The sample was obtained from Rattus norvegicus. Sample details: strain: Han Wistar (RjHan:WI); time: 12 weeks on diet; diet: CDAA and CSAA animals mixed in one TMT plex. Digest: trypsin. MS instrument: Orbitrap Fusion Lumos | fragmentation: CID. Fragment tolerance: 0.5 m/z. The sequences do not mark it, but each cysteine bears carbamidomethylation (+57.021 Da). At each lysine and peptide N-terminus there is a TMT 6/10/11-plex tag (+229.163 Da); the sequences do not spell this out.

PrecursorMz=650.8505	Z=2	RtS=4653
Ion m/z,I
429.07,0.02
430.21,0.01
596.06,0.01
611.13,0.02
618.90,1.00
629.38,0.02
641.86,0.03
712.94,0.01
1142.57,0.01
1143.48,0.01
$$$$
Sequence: AEQM(+15.99)GYK - probable
Matched peaks: parent-H2O++ (641.86)